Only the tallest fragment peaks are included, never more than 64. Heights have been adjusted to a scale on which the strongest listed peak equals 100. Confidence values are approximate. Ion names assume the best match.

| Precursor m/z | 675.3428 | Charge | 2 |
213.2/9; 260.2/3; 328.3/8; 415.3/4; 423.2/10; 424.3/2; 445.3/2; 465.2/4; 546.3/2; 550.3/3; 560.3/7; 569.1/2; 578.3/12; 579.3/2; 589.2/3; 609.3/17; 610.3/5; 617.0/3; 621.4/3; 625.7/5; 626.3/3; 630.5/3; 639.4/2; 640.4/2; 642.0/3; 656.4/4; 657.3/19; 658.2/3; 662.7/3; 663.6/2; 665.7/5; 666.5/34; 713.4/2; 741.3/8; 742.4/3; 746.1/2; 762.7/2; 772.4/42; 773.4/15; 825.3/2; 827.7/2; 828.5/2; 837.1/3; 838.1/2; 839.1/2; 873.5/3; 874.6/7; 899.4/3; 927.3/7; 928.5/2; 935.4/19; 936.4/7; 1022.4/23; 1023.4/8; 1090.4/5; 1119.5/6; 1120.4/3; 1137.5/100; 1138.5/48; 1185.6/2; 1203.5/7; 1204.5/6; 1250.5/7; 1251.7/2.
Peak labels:
y2	260.2
y3	423.2
y4	609.3
y5	772.4
y6	935.4
y7	1022.4
y8	1137.5
y9	1250.5
b2	213.2
b3	328.3
b4	415.3
b5	578.3
b6	741.3
b8	1090.4
b9	1203.5
y8-H2O	1119.5
b9-H2O	1185.6
a5	550.3
a7	899.4
prec-H2O 2+	666.5
y3 M+1	424.3
b5 M+1	579.3
y4 M+1	610.3
b6 M+1	742.4
y5 M+1	773.4
y6 M+1	936.4
y7 M+1	1023.4
y8 M+1	1138.5
b9 M+1	1204.5
y9 M+1	1251.7
Possible sequences: {"VLDSYYWYLK": "99%"}
Modified residues: none
Elemental formula: C68H92N12O17
Mass error: +0.5 ppm
Share of listed intensity explained: 77%
Cleavages seen: 9 of 9
Measured neutral mass: 1348.671 Da

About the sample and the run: The sample material stems from Magallana gigas. Conditions of this sample: material: gill mitochondria; extract: phosphoprotein-enriched mitochondrial proteins. The digestion used trypsin. Fragments were measured at unit resolution, so match them within 0.5 m/z.